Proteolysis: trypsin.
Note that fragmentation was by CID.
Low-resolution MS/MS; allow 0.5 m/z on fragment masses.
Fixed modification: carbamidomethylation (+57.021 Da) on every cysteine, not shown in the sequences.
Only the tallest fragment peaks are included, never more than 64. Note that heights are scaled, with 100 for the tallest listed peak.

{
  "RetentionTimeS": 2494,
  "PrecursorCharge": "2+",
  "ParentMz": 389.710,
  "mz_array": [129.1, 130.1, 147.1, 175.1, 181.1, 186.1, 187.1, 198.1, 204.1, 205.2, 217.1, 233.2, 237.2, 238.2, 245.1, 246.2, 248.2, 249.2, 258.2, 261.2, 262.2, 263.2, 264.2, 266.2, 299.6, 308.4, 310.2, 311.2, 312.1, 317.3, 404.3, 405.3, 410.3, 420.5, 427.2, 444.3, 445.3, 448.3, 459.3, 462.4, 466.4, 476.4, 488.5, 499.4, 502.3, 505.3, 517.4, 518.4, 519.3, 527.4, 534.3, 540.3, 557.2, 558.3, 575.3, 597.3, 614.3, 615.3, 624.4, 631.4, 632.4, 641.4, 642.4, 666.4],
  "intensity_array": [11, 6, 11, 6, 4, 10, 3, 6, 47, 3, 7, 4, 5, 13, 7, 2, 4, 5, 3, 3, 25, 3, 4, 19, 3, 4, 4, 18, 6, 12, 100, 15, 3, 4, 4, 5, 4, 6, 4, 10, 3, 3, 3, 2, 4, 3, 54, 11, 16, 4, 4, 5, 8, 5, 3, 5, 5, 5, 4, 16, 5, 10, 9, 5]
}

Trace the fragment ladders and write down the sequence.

In neutral form, the 2+ precursor at m/z 389.710 has a mass of 777.405 Da.

The y series goes from the C-terminus, and its starting value is water plus a proton (19.018):
y1 147.1: +128.1 = K/Q
y2 204.1: +57.0 = G
y3 317.3: +113.2 = L/I
y4 404.3: +87.0 = S
y5 517.4: +113.1 = L/I
y6 631.4: +114.0 = N
Difference between MH+ and the last y ion: 147.0 = a gap consistent with F, or M(+15.99)

b ladder as read from the N-terminus, with a proton (1.007) as the base:
b2 262.2: +261.2 = a gap that could be C(+57.02) + T, or F + N, or M(+15.99) + N
b4 462.4: +200.2 = a gap that could be A + E, or L/I + S, or T + V
b5 575.3: +112.9 = L/I
b6 632.4: +57.1 = G
Taking water and the last b ion from MH+ leaves 128.0 = K/Q

From these steps alone: <gap 147.0>NLSLG(K/Q). Leu and Ile weigh the same, so both are written L.

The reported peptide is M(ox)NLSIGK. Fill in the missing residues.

The gap of 147.0 is M(ox), calculated 147.035.
Calculated mass 777.405 Da; observed 777.405 Da.

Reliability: 99%
Peak labels: y4 (404.3); y5 (517.4); y2 (204.1); b2 (262.2); y6 (631.4); y4+i (405.3); y3 (317.3); y1 (147.1); y5+i (518.4); y1-H2O (129.1); b4 (462.4); y2-H2O (186.1); b5-H2O (557.2); b2-NH3 (245.1); b4-H2O (444.3); b6 (632.4); b5 (575.3); y5-H2O (499.4)